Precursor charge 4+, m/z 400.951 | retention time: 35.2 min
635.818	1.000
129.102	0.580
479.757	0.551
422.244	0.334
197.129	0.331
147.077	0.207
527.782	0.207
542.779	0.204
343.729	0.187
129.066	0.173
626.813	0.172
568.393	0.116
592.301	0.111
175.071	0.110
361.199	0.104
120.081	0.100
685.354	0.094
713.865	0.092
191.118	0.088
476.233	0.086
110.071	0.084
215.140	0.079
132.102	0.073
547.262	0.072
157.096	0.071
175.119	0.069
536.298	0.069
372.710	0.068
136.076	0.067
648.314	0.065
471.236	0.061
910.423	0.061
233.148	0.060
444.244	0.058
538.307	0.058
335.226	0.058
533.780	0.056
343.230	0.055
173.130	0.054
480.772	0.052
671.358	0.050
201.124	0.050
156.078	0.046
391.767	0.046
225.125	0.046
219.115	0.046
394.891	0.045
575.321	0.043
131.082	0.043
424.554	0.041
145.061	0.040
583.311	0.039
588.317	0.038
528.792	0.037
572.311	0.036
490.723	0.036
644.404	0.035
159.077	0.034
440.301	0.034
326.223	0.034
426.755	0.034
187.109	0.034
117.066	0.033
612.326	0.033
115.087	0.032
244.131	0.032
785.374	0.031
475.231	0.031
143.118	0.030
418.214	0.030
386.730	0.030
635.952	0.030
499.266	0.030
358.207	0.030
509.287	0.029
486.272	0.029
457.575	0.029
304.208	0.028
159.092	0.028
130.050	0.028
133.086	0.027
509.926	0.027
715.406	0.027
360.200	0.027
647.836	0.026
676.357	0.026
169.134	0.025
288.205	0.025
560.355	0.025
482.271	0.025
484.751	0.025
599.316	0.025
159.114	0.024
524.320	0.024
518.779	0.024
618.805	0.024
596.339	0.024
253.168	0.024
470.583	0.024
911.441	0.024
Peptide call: SSGVSEIRHTADRW
Probability: 99%
Runners-up: none close
Chemical formula: C67H105N23O23; Monoisotopic mass: 1599.7754 Da; Explained intensity: 33%; Cleavages seen: 11 of 13; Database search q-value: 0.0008; From protein: Heat shock protein beta-1 (HSPB1, P04792); Residues: 82-95; Taxon: Homo sapiens; Observed mass: 1599.775 Da
Ions assigned:
  361.199 y2
  476.233 y3
  547.262 y4
  648.314 y5
  785.374 y6
  471.236 y7++
  527.782 y8++
  592.301 y9++
  635.818 y10++
  685.354 y11++
  713.865 y12++
  175.071 b2
  518.779 y8-H2O++
  626.813 y10-H2O++
  676.357 y11-H2O++
  147.077 a2
  244.131 int(SGV)
  536.298 int(EIRH)
  110.071 imm(H)
  159.092 imm(W)

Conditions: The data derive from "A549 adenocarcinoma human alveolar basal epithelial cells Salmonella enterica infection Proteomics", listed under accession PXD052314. The study covers Escherichia coli and Homo sapiens. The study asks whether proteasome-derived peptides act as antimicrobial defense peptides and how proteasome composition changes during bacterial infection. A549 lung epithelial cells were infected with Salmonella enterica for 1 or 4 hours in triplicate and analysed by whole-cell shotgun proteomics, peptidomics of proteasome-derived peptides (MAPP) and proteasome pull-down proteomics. Conditions of this sample: strain: A549; material: cells. No enzymatic digestion preceded the measurement of these peptides. The spectra come from Orbitrap Exploris 480, and fragmentation was by HCD.